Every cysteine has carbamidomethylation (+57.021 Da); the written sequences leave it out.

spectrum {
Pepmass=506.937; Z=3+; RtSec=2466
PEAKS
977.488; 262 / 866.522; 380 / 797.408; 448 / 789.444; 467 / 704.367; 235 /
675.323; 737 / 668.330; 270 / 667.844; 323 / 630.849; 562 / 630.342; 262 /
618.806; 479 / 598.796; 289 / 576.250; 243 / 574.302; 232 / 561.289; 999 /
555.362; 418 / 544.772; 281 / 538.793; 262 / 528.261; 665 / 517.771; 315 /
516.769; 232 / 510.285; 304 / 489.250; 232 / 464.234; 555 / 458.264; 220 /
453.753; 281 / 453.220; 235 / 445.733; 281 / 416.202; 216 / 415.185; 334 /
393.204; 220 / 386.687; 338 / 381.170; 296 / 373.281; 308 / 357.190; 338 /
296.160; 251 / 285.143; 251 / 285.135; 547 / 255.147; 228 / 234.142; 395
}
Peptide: IAVFGYAHVPWMK
Conf.: 90%
Alternative assignments: none close
Share of listed intensity explained: 20%
Backbone bonds with an ion: 5 of 12
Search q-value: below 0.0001
Protein match: Coproporphyrinogen-III oxidase (hemN, A0A0H3C9G8)
Residues: 237-249
Species: Caulobacter vibrioides
Observed mass: 1517.789 Da
Residues whose order the peaks leave open: I1-A2, V3-F4, G5-A7, H8-V9, W11-K13
Identified fragments:
464.234  y(3)
544.772  y(9) 2+
561.289  y(4)
667.844  y(11) 2+
704.367  b(7)-H2O
797.408  y(6)

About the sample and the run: The sample analysed here came from Caulobacter vibrioides NA1000. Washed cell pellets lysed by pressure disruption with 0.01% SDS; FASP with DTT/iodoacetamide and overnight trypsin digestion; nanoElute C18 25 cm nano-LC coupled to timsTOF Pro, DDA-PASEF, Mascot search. Experimental condition: strain: NA1000; material: whole cells. Peptides were produced with trypsin as the protease. Run on timsTOF Pro.